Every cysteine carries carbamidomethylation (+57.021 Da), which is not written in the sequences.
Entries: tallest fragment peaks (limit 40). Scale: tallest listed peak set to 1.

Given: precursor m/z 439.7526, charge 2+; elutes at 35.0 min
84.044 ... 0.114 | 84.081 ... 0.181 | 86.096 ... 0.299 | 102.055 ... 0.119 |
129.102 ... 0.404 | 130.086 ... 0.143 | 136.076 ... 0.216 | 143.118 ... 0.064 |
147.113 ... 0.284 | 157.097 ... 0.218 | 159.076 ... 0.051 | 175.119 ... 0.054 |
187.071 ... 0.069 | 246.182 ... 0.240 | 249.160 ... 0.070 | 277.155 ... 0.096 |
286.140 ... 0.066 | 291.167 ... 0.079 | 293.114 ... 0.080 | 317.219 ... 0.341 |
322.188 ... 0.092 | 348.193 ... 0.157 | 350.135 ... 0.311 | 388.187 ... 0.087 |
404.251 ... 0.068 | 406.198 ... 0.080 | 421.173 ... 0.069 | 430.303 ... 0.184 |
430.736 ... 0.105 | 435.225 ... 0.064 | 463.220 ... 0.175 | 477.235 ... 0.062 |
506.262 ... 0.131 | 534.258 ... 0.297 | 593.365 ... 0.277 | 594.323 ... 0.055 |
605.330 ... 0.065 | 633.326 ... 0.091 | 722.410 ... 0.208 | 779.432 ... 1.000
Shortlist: {"VGEYLAVK": "99%"}
Modified residues: none | Elemental formula: C41H67N9O12 | Precursor mass error: -0.3 ppm | Bond coverage: 7 of 7 | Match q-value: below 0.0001 | Taxon: Pisum sativum | Order not fixed by the main ion series: none
Fragment matches: 84.044: immonium E-H2O | 84.081: immonium K-NH3 | 86.096: immonium L/I | 102.055: immonium E | 129.102: a2 | 130.086: y1-NH3 | 136.076: immonium Y | 147.113: y1 | 157.097: b2 | 159.076: internal GE-CO | 187.071: internal GE | 246.182: y2 | 249.160: internal YL-CO | 277.155: internal YL | 286.140: b3 | 293.114: internal EY | 317.219: y3 | 348.193: internal YLA | 350.135: internal GEY | 388.187: internal EYL-H2O | 406.198: internal EYL | 430.303: y4 | 463.220: internal GEYL | 477.235: internal EYLA | 593.365: y5 | 605.330: a6 | 633.326: b6 | 722.410: y6 | 779.432: y7

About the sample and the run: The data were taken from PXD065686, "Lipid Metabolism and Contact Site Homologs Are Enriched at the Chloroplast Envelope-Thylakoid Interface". Sample from Lathyrus oleraceus. Sample details: material: chloroplast membrane fraction; extract: sucrose gradient membrane fraction, in-gel tryptic digest. Digestion of the proteins employed trypsin. What were the spectra measured on? Orbitrap Eclipse.